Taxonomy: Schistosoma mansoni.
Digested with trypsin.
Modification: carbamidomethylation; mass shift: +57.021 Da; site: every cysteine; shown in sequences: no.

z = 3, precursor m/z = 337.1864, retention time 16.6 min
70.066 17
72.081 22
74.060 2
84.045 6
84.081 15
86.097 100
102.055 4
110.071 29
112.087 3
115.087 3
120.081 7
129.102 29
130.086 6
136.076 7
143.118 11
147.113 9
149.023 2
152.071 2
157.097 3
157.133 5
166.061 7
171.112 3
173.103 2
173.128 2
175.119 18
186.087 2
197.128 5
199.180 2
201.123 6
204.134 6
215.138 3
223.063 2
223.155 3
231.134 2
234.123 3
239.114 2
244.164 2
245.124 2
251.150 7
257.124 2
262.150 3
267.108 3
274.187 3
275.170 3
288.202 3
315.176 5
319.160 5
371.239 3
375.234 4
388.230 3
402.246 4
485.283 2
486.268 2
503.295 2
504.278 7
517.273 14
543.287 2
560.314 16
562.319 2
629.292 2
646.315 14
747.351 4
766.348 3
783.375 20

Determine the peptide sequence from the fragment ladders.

The neutral mass calculated from the precursor m/z 337.1864 and charge 3+ is 1008.537 Da.

Take water plus a proton (19.018) as the start and read the y series from the C-terminus:
y1 175.119: +156.101 = R
y2 274.187: +99.068 = V
y3 388.230: +114.043 = N
y4 517.273: +129.043 = E
y5 646.315: +129.042 = E
y6 783.375: +137.060 = H
Whole peptide (MH+) minus the last y ion: 226.17 = perhaps L/I + L/I

These singly charged ions give only part of the sequence: [gap 226.17]HEENVR.

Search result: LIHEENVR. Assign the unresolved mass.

LI accounts for the 226.17 gap (calc. 226.168).
Peptide mass: 1008.535 Da (calculated).

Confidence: confident
Marked peaks:
  175.119 y1
  274.187 y2
  388.230 y3
  517.273 y4
  646.315 y5
  783.375 y6
  629.292 y5-17
  766.348 y6-17
  199.180 a2
  223.155 internal IH-28
  239.114 internal HE-28
  251.150 internal IH
  267.108 internal HE
  72.081 imm. V
  84.045 imm. E-18
  86.097 imm. L/I
  102.055 imm. E
  110.071 imm. H
  112.087 imm. R-17